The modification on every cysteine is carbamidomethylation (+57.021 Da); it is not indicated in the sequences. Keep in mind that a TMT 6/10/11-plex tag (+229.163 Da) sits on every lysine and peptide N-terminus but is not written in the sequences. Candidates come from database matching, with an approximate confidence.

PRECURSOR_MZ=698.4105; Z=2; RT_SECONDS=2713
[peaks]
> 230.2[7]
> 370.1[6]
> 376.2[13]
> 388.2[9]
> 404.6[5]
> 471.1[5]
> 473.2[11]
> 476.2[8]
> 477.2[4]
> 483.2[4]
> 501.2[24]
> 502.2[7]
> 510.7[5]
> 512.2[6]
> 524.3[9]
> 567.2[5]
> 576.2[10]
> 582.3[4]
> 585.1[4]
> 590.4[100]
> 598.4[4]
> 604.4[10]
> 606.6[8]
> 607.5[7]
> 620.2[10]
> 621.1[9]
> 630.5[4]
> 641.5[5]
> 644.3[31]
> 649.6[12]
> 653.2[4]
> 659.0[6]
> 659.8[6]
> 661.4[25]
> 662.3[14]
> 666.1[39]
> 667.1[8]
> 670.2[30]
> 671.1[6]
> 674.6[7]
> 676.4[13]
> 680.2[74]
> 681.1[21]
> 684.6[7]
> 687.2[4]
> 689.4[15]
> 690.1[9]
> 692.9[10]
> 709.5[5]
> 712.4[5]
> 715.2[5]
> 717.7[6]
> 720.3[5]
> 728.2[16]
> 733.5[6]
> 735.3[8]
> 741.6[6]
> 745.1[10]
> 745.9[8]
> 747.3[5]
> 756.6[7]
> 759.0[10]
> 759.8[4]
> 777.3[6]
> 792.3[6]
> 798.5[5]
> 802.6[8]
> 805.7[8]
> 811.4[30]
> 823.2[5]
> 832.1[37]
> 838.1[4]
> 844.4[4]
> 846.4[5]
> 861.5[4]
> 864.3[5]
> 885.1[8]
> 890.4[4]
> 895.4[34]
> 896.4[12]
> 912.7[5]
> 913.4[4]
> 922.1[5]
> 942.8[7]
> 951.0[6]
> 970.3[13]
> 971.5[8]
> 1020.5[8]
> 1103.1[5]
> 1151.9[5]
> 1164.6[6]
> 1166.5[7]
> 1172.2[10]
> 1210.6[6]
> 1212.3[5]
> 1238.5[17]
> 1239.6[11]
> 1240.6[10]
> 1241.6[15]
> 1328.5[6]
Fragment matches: b2-H2O (370.1), y1 (376.2), b2 (388.2), a3 (473.2), b3-H2O (483.2), b3 (501.2), b3 iso1 (502.2), b4 (598.4), y3 (604.4), y4-NH3 (644.3), y4 (661.4), y4 iso1 (662.3), precursor-H2O^2+ (689.4), b5 (735.3), b6 (792.3), y5 (798.5), y6 (895.4), y6 iso1 (896.4), b8 (1020.5)
Possible peptides:
1) ASLPHGPMK [0.98]
Modified residues: only the fixed ones
Formula: C57[13C]8H108N14[15N]2O15S
Calculated mass: 1394.8110 Da
Error: -3.2 ppm
Bond coverage: 6 of 8
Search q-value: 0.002
Protein: Hyccin (HYCC1, Q9BYI3)
Position in protein: 284-292
Protein's organism: Homo sapiens
Observed mass: 1394.806 Da
Residues whose order the peaks leave open: A1-S2, P7-M8

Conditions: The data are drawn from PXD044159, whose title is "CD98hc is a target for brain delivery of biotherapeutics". Sample: Homo sapiens. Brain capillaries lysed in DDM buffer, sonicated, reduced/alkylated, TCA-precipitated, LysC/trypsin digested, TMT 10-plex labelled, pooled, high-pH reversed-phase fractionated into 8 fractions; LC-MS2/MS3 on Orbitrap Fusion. Enzymatic digestion was performed using trypsin. Data were collected with CID fragmentation on Orbitrap Fusion. Fragment m/z values are accurate only to about 0.5.